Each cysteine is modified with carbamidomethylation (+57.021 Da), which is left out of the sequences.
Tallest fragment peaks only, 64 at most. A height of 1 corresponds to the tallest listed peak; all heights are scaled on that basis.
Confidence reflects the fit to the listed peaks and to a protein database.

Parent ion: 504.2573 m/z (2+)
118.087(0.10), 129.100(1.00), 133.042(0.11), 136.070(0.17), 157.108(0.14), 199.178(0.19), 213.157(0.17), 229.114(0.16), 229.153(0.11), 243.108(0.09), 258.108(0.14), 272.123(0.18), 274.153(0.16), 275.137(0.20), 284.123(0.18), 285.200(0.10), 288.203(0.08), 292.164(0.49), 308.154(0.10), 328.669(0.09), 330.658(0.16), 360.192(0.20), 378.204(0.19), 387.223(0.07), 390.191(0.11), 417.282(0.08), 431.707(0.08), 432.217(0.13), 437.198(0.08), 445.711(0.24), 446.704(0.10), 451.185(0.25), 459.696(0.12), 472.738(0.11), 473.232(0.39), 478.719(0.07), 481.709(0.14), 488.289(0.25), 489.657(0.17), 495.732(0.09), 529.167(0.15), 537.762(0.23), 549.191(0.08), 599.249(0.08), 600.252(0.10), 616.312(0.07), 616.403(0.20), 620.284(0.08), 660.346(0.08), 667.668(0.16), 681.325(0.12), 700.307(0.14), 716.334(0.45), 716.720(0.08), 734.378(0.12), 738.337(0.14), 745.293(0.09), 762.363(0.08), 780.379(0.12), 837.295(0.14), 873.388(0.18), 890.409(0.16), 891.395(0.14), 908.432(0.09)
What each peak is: 118.087 y1 +V; 360.192 y3 +NQ; 716.334 y6 +PVC; 292.164 b2 +YK; 488.289 b4 +PV; 762.363 b6 +CN; 890.409 b7 +Q; 445.711 b7 2+; 229.114 y2-NH3; 274.153 b2-H2O; 275.137 b2-NH3; 873.388 b7-NH3; 437.198 b7-NH3 2+; 495.732 precursor-NH3 2+; 133.042 imm. C(cam)
Putative IDs:
#1 YKPVCNQV (0.90)
PTMs: only the fixed ones
Precursor error: +9.4 ppm
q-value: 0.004
Cleavage: one end was not made by the enzyme
Residues whose order the peaks leave open: Y1-K2, P3-V4

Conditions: organism=Homo sapiens. Recorded for this sample: strain: HepaRG; material: differentiated HepaRG cells. Cleaved with trypsin. Mass spectrometer: 6550 iFunnel Q-TOF LC/MS.